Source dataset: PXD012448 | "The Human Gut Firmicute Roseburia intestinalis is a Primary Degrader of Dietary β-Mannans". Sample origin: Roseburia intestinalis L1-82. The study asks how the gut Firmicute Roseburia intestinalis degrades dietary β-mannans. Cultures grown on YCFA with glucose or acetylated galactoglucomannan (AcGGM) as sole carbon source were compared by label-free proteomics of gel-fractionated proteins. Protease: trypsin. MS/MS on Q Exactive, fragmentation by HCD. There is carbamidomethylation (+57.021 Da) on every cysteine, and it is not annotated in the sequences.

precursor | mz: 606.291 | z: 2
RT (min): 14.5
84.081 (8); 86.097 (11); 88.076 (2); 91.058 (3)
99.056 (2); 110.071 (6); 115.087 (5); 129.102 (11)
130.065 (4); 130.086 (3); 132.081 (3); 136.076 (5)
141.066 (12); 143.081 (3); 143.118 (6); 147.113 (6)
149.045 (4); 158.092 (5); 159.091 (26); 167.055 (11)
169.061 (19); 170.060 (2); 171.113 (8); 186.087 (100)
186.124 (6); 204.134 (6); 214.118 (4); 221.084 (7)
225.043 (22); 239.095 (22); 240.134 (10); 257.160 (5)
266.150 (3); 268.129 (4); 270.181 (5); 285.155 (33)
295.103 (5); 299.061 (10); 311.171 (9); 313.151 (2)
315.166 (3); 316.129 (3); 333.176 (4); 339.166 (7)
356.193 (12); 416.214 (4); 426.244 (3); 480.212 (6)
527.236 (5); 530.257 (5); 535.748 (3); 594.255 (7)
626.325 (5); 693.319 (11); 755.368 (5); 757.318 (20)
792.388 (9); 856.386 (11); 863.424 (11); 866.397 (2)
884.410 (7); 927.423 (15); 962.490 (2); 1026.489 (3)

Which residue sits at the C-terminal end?
Lysine, K.

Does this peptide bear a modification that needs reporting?
Yes. The peptide carries the following: oxidation on M8.

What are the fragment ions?
y1 +K: 147.113
y2 +G: 204.134
y3 +E: 333.176
y4 +M[Oxidation]: 480.212
y5 +N: 594.255
y6 +Y: 757.318
y7 +V: 856.386
y8 +A: 927.423
y9 +V: 1026.489
b2 +AN: 186.087
b3 +V: 285.155
b4 +A: 356.193
y1-18: 129.102
y1-17: 130.086
y2-18: 186.124
y3-18: 315.166
y4-64: 416.214
y5-64: 530.257
y6-64: 693.319
y7-64: 792.388
y8-64: 863.424
y9-64: 962.490
b2-17: 169.061
b3-17: 268.129
b4-17: 339.166
a2: 158.092
a3: 257.160
int(VA-28): 143.118
int(VA): 171.113
int(NV): 214.118
int(VAV): 270.181
imm. K-17: 84.081
imm. Y: 136.076

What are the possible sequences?
ANVAVYNM[Oxidation]EGK
P(correct): 99%
Looks chimeric with: AAWEEAEHAAK, 2+, precursor 606.79. Ions: b2 143.081, y4 426.244, y6 626.325, y7 755.368, y8 884.410